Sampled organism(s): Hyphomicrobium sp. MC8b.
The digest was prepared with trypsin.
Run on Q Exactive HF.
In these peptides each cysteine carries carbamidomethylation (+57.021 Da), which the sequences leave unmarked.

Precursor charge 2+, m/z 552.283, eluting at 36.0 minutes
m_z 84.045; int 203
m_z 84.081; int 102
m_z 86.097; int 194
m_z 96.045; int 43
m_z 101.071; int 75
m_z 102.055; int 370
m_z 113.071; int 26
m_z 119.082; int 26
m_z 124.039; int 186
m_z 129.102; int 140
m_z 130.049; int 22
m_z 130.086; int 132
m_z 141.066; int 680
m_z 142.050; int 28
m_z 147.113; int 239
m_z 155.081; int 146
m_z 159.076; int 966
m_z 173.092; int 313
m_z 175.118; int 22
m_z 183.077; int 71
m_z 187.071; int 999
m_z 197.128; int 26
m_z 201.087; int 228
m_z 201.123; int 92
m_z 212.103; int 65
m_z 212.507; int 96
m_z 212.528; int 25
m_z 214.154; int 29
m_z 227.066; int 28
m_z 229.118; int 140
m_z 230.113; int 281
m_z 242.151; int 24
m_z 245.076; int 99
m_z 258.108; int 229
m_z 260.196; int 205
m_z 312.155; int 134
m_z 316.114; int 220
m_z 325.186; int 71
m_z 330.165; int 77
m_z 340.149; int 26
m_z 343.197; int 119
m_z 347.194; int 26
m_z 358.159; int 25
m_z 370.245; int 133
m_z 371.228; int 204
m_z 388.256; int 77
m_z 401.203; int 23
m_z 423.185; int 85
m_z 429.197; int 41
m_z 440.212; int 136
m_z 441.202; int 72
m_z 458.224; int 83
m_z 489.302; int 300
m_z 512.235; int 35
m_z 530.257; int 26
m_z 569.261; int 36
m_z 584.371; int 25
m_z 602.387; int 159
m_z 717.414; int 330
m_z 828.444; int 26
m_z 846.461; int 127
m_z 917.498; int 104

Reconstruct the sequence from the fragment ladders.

Precursor m/z 552.283 at 2+ works out to 1102.551 Da neutral mass.

y ladder, starting at 19.018 for water plus a proton, read from the C-terminus:
y1 147.113: +128.095 = K
y2 260.196: +113.083 = L/I
y3 388.256: +128.060 = Q
y4 489.302: +101.046 = T
y5 602.387: +113.085 = L/I
y6 717.414: +115.027 = D
y7 846.461: +129.047 = E
y8 917.498: +71.037 = A
Between the last y ion and the whole peptide (MH+): 186.06 = a gap that may be W, or A + D, or E + G (this step gives no order)

b series, read from the N-terminus, beginning at a proton (1.007):
b(n) 187.071: +186.064 = a gap that may be W, or A + D, or E + G (this step gives no order)
b(n) 258.108: +71.037 = A

What the steps support is [186.064]AEDLTQLK; they leave the rest open. L is written for L/I.

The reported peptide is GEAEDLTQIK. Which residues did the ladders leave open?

- GE: calculated 186.064, observed 186.064
Peptide mass: 1102.551 Da (calculated).

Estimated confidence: very strong
Fragment ions: imm. E-18 84.05, imm. K-17 84.08, imm. L/I 86.10, imm. Q 101.07, imm. E 102.06, y1-18 129.10, y1-17 130.09, y1 147.11, a2 159.08, int EA-28 173.09, int EA-18 183.08, b2 187.07, int EA 201.09, int DL-28 201.12, int QI-28 214.15, int ED-18 227.07, int DL 229.12, a3 230.11, int QI 242.15, int ED 245.08, b3 258.11, y2 260.20, int DLT-18 312.16, int AED 316.11, int LTQ-18 325.19, int DLT 330.17, int EDL-18 340.15, int LTQ 343.20, int EDL 358.16, y3-18 370.25, y3-17 371.23, y3 388.26, int AEDL 429.20, int DLTQ 458.22, y4 489.30, y5-18 584.37, y5 602.39, y6 717.41, y7-18 828.44, y7 846.46, y8 917.50